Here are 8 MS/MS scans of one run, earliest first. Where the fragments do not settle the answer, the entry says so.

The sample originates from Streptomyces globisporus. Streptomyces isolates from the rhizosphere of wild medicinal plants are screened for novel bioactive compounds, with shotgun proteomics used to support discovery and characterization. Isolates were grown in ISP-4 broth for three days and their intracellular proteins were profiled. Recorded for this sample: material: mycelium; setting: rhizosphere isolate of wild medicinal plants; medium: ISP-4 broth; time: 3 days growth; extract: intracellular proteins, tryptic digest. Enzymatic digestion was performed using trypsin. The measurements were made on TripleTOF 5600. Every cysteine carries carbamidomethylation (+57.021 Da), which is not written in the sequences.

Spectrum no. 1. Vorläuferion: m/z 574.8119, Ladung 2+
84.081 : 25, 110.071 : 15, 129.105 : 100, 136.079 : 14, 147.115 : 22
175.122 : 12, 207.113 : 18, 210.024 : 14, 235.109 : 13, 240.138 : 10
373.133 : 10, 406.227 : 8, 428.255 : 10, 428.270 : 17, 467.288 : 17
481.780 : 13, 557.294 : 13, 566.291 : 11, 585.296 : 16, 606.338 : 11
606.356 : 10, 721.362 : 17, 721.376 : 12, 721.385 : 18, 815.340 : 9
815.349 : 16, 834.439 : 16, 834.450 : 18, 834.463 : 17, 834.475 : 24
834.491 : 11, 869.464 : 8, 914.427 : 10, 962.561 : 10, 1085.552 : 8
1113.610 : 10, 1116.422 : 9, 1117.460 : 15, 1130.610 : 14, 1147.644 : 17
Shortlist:
1) GEKLDSIATSK - secure, 99%
Modified residues: none
Formula: C48H85N13O19
Explained intensity: 22%
Neutral mass: 1147.609 Da
Marked peaks: {"imm. K-NH3": 84.08, "y1": 147.12, "y4": 406.23, "b4": 428.26, "y9(2+)": 481.78, "precursor-NH3(2+)": 566.29, "y6": 606.34, "y7": 721.38, "y8": 834.46, "y9": 962.56}

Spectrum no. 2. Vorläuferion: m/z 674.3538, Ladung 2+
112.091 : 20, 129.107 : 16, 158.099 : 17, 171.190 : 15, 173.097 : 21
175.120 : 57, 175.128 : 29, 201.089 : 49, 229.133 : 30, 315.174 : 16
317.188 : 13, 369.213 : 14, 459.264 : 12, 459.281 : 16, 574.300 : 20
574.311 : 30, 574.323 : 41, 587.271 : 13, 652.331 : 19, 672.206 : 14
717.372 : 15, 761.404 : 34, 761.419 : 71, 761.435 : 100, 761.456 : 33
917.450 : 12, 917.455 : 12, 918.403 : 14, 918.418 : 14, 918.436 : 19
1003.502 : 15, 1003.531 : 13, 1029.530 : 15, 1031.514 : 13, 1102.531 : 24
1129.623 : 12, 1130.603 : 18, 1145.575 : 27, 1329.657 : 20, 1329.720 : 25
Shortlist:
1) AETERPSFIAAR - secure, 99%
Modified residues: none
Formula: C58H94N18O19
Explained intensity: 42%
Neutral mass: 1346.693 Da
Marked peaks: {"y1": 175.12, "b2": 201.09, "y2-NH3": 229.13, "y3": 317.19, "y8(2+)": 459.26, "y10(2+)": 574.31, "b5": 587.27, "y7": 761.44, "b8": 918.44, "y9-NH3": 1029.53, "b9": 1031.51, "b10": 1102.53, "y10-H2O": 1129.62, "y10-NH3": 1130.60}

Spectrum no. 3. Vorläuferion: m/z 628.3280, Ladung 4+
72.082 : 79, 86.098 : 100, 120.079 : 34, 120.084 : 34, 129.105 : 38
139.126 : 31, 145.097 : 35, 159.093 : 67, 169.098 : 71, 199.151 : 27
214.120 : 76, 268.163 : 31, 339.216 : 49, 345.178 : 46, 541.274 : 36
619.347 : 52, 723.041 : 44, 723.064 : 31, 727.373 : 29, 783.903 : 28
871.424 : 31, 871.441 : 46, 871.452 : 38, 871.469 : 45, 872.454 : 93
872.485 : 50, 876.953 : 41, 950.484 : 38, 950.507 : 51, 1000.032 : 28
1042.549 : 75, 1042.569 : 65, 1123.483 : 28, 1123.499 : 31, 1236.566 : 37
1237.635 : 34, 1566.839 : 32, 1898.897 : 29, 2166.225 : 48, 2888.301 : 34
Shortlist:
1) ATGNPAVFWLDETRAHDANLIAK - probable, 90%
Modified residues: none
Formula: C112H172N32O34
Explained intensity: 32%
Neutral mass: 2509.283 Da
Marked peaks: {"imm. V": 72.08, "imm. L/I": 86.10, "imm. F": 120.08, "a2": 145.10, "imm. W": 159.09, "internal-PAV": 268.16, "y19(3+)": 723.04, "y13(2+)": 727.37, "y14(2+)": 783.90, "y15(2+)": 876.95, "y16(2+)": 950.48, "y17(2+)": 1000.03, "y14": 1566.84}

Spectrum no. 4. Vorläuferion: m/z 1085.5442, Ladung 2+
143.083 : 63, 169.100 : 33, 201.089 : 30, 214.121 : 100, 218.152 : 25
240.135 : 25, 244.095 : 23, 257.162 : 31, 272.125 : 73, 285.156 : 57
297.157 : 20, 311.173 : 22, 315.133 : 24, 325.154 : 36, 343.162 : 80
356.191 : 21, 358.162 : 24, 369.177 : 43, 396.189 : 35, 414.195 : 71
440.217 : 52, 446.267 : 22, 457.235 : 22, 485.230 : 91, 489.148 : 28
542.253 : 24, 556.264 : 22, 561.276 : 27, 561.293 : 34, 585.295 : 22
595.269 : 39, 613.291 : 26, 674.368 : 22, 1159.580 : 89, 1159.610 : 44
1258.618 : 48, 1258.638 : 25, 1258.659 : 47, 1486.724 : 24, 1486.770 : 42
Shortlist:
1) AAAAEAAGADIVGADELIDEVAK - secure, 99%
Modified residues: none
Formula: C92H152N24O36
Explained intensity: 65%
Taxon: Streptomyces globisporus
Neutral mass: 2169.074 Da
Marked peaks: {"b2": 143.08, "internal-AE": 201.09, "b3": 214.12, "y2": 218.15, "internal-GAD": 244.10, "a4": 257.16, "internal-AAE": 272.13, "b4": 285.16, "internal-AGAD": 315.13, "internal-AAAE": 343.16, "internal-DEL": 358.16, "b5-H2O": 396.19, "b5": 414.20, "y4": 446.27, "b6": 485.23, "b7": 556.26, "y5": 561.29, "b8": 613.29, "y6": 674.37, "y11": 1159.58, "y12": 1258.66, "y14": 1486.77}

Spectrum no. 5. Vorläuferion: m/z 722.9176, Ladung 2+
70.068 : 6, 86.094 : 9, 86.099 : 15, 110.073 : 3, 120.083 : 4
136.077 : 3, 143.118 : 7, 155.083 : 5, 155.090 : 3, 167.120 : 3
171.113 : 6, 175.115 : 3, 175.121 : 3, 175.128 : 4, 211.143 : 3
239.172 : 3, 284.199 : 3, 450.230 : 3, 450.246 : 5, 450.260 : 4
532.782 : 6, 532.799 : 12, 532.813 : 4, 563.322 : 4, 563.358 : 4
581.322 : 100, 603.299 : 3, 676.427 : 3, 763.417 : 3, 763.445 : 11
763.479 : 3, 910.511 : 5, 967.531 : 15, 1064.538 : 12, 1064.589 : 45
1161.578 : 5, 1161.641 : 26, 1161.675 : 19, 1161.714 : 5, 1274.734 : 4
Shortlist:
1) GLLPPGFSLIGFAR - secure, 99%
Modified residues: none
Formula: C70H109N17O16
Explained intensity: 72%
Taxon: Streptomyces globisporus
Neutral mass: 1443.821 Da
Marked peaks: {"imm. P": 70.07, "imm. L/I": 86.09, "imm. F": 120.08, "a2": 143.12, "internal-PG": 155.08, "b2": 171.11, "y1": 175.12, "internal-LP": 211.14, "b3": 284.20, "y4": 450.25, "y10(2+)": 532.80, "y5": 563.32, "y11(2+)": 581.32, "y6": 676.43, "y7": 763.45, "y8": 910.51, "y9": 967.53, "y10": 1064.59, "y11": 1161.64, "y12": 1274.73}

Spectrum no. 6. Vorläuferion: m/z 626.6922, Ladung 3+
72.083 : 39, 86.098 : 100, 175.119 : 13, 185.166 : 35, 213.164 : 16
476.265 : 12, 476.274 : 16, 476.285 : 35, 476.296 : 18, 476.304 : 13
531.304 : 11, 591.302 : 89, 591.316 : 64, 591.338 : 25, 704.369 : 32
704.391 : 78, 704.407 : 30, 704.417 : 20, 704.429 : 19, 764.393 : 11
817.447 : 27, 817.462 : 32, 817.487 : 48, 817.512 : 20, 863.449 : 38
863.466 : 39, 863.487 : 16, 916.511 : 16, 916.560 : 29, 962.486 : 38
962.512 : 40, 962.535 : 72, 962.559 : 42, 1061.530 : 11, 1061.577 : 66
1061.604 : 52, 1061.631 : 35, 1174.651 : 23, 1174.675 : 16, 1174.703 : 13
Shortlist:
1) LVELGHDVVVLLDSITR - secure, 99%
Modified residues: none
Formula: C84H144N22O26
Explained intensity: 49%
Taxon: Streptomyces globisporus
Neutral mass: 1877.055 Da
Marked peaks: {"imm. V": 72.08, "imm. L/I": 86.10, "y1": 175.12, "a2": 185.17, "b2": 213.16, "y4": 476.29, "b10(2+)": 531.30, "y5": 591.32, "y6": 704.39, "b7": 764.39, "y7": 817.49, "b8": 863.47, "y8": 916.56, "b9": 962.54, "b10": 1061.60, "b11": 1174.68}

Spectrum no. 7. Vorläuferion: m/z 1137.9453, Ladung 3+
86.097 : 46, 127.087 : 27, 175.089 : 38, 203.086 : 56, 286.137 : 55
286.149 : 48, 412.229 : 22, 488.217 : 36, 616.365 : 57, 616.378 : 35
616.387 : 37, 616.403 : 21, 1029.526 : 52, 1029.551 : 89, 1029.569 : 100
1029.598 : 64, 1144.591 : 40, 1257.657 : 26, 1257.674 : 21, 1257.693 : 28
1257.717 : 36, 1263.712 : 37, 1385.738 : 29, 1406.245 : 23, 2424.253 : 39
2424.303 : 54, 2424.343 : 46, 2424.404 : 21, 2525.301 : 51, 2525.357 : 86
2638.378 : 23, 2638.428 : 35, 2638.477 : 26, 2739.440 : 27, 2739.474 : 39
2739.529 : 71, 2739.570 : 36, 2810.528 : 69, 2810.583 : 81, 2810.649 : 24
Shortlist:
1) AMLGDIATLTGATVIAEEVGLKLDGAGLDVLGTAR - uncertain, 60%
Neutral mass: 3410.814 Da
Marked peaks: {"imm. L/I": 86.10, "a2": 175.09, "b2": 203.09, "b5": 488.22, "y6": 616.38, "y11": 1029.57, "y12": 1144.59, "y13": 1257.67, "y26(2+)": 1263.71}

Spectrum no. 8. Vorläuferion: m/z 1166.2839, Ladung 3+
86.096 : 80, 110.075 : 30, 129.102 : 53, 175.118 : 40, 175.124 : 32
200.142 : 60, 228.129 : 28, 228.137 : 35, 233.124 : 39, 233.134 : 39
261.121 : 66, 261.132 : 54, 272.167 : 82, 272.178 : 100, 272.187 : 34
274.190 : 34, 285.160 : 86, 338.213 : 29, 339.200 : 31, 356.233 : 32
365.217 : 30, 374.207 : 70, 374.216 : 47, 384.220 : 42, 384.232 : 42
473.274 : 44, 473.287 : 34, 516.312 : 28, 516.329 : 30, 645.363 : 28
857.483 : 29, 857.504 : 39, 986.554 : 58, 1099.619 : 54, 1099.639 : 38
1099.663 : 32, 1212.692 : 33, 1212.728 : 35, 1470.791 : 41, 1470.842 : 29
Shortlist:
1) (-17.03)-QVGVPYIVVALNKADM(+15.99)VDDEEILELVELEVR - probable, 90%
Modified residues: cyclisation to pyroglutamate on the N-terminus and oxidation on M16
Formula: C156H254N36O52S
Explained intensity: 32%
Taxon: Streptomyces globisporus
Neutral mass: 3495.830 Da
Marked peaks: {"imm. L/I": 86.10, "y1": 175.12, "y2": 274.19, "internal-LNK": 356.23, "internal-PYI": 374.21, "internal-VPYI": 473.27, "y4": 516.31, "y5": 645.36, "y7": 857.50, "y8": 986.55, "y9": 1099.64, "y10": 1212.73, "y12": 1470.79}